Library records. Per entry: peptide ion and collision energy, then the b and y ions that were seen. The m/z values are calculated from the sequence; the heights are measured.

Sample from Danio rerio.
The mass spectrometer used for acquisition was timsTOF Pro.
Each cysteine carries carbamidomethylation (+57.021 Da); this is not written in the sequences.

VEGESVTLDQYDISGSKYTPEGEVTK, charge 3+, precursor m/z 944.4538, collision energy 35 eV
* 286.140 / 39 (b3)
* 415.182 / 100 (b4)
* 502.214 / 23 (b5)
* 601.283 / 52 (b6)
* 648.328 / 28 (y12^2+)
* 691.844 / 72 (y13^2+)
* 702.330 / 63 (b7)
* 748.386 / 46 (y14^2+)
* 759.388 / 27 (y7)
* 815.415 / 41 (b8)
* 860.436 / 30 (y8)
* 887.431 / 44 (y16^2+)
* 930.441 / 11 (b9)
* 951.460 / 38 (y17^2+)
* 1008.973 / 91 (y18^2+)
* 1023.499 / 11 (y9)
* 1036.987 / 47 (b19^2+)
* 1065.516 / 30 (y19^2+)
* 1116.039 / 38 (y20^2+)
* 1165.573 / 30 (y21^2+)
* 1209.090 / 54 (y22^2+)
* 1302.122 / 39 (y24^2+)
* 1366.643 / 14 (y25^2+)

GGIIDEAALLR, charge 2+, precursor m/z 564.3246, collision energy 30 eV
* 228.134 / 100 (b3)
* 401.287 / 17 (y3)
* 456.245 / 56 (b5)
* 472.324 / 50 (y4)
* 543.361 / 72 (y5)
* 672.404 / 51 (y6)
* 727.362 / 19 (b8)
* 787.431 / 75 (y7)
* 900.515 / 42 (y8)

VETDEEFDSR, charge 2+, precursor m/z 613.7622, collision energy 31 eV
* 229.118 / 9 (b2)
* 262.151 / 66 (y2)
* 330.166 / 9 (b3)
* 377.178 / 47 (y3)
* 445.193 / 34 (b4)
* 524.246 / 85 (y4)
* 574.235 / 46 (b5)
* 653.289 / 50 (y5)
* 782.332 / 100 (y6)
* 897.358 / 35 (y7)
* 998.406 / 55 (y8)
* 1052.406 / 9 (b9)
* 1127.449 / 35 (y9)

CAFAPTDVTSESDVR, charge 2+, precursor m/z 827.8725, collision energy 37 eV
* 232.075 / 25 (b2)
* 274.187 / 24 (y2)
* 379.143 / 90 (b3)
* 389.214 / 16 (y3)
* 450.181 / 100 (b4)
* 476.246 / 12 (y4)
* 547.233 / 2 (b5)
* 605.289 / 8 (y5)
* 648.281 / 15 (b6)
* 692.321 / 16 (y6)
* 763.308 / 6 (b7)
* 793.369 / 13 (y7)
* 862.376 / 14 (b8)
* 892.437 / 11 (y8)
* 1007.464 / 3 (y9)
* 1108.512 / 9 (y10)
* 1205.564 / 6 (y11)
* 1276.602 / 20 (y12)
* 1423.670 / 8 (y13)

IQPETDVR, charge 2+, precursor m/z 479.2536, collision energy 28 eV
* 242.150 / 10 (b2)
* 274.187 / 100 (y2)
* 389.214 / 18 (y3)
* 490.262 / 30 (y4)
* 619.305 / 32 (y5)
* 716.357 / 13 (y6)
* 844.416 / 5 (y7)

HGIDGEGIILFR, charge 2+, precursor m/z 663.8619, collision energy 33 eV
* 195.088 / 57 (b2)
* 308.172 / 26 (b3)
* 322.187 / 54 (y2)
* 423.199 / 100 (b4)
* 435.271 / 12 (y3)
* 548.355 / 26 (y4)
* 609.263 / 77 (b6)
* 666.284 / 24 (b7)
* 718.461 / 31 (y6)
* 779.368 / 44 (b8)
* 847.504 / 30 (y7)
* 892.452 / 10 (b9)
* 904.525 / 97 (y8)
* 1005.536 / 29 (b10)
* 1019.552 / 11 (y9)
* 1132.636 / 62 (y10)
* 1189.658 / 26 (y11)